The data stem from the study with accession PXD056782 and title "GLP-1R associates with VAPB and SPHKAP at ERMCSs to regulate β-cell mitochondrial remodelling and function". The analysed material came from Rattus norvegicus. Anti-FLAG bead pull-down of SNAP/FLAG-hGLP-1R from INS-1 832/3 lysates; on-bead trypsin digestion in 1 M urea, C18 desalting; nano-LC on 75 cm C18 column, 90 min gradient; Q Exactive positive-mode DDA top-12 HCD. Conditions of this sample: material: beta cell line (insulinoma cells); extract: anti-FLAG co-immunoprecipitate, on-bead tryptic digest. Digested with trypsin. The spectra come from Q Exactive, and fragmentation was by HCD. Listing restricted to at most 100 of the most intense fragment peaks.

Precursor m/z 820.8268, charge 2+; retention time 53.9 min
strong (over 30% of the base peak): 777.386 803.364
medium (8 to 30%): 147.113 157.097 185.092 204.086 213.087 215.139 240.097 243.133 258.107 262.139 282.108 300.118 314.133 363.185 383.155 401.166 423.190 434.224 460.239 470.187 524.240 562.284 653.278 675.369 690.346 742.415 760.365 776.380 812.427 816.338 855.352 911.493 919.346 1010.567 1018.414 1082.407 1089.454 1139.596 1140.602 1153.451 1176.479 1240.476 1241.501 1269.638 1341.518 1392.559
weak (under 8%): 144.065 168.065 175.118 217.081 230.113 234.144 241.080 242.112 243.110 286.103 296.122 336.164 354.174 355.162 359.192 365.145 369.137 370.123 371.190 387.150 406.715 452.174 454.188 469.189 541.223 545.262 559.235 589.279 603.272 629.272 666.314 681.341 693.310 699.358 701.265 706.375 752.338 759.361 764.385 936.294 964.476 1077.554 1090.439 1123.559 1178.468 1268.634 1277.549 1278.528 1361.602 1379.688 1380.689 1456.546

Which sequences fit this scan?
SPDTSAYCYETM[+15.9949]EK
Confidence: 0.99

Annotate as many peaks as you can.
y1+ 147.113; a2+ 157.097; b2+ 185.092; b3-H2O+ 282.108; PDT-H2O internal 296.122; b3+ 300.118; PDT internal 314.133; y3-CH4SO+ 359.192; b4-H2O+ 383.155; b4+ 401.166; y3+ 423.190; y4-CH4SO+ 460.239; b5-H2O+ 470.187; y4+ 524.240; b6-H2O+ 541.223; b6+ 559.235; y5-CH4SO+ 589.279; y5+ 653.278; y6-CH4SO+ 752.338; y6+ 816.338; y7-CH4SO+ 855.352; y7+ 919.346; y8-CH4SO+ 1018.414; y8+ 1082.407; y9-CH4SO+ 1089.454; y9+ 1153.451; y10-CH4SO+ 1176.479; y10+ 1240.476; y11+ 1341.518; y12-CH4SO+ 1392.559; y12+ 1456.546
Another precursor seems to contribute: LEQEEVVHLQATDK/2 at m/z 819.92, with b2+ 243.133; y2+ 262.139; y3+ 363.185; b3+ 371.190; y4+ 434.224; y5+ 562.284; b5+ 629.272; y6+ 675.369; y7+ 812.427; y8+ 911.493; b9+ 1077.554; y10+ 1139.596; y11+ 1268.634